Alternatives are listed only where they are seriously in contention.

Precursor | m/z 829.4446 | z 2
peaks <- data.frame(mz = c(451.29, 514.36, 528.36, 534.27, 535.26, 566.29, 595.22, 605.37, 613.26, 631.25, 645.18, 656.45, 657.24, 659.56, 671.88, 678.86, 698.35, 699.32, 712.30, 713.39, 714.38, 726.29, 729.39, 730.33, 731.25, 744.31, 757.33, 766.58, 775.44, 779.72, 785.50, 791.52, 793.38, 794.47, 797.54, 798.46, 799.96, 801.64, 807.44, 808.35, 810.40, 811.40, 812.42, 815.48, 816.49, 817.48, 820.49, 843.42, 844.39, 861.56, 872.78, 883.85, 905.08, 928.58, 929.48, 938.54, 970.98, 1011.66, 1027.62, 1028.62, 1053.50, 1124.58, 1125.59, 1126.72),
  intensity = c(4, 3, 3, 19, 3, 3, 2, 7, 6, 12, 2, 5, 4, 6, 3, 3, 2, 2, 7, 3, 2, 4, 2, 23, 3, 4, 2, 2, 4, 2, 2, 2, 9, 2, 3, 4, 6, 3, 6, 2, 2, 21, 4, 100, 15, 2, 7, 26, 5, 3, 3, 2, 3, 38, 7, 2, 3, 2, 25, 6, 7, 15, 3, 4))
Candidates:
#1 GEETDVVLPLAPYVR, 99%
Molecular formula: C75H120N18O24; Monoisotopic mass: 1656.8723 Da; Precursor mass error: +1.4 ppm; Matched intensity: 69%; Observed mass: 1656.875 Da; Residues the ladder does not order: G1-D5, P9-L10, P12-R15
Ions assigned:
ion	m/z
y4	534.27
y5	605.37
y7	815.48
y8	928.58
y9	1027.62
y10	1126.72
b6	631.25
b7	730.33
b8	843.42
b10	1053.50
b11	1124.58
y7-NH3	798.46
b6-H2O	613.26
b7-H2O	712.30
y4 isotope	535.26
b7-H2O isotope	713.39
b7 isotope	731.25
y7 isotope	816.49
b8 isotope	844.39
y8 isotope	929.48
y9 isotope	1028.62
b11 isotope	1125.59

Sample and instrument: Source organism: Rattus norvegicus. Experimental condition: strain: Sprague Dawley; material: supraoptic nucleus (neuronal cell bodies); group: treatments mixed within TMT plex: control and 48 h water deprivation; fraction: 13. Digestion enzyme: trypsin. The mass spectrometer used was Orbitrap Fusion Lumos, with CID as the fragmentation method. Fragment tolerance: 0.5 m/z.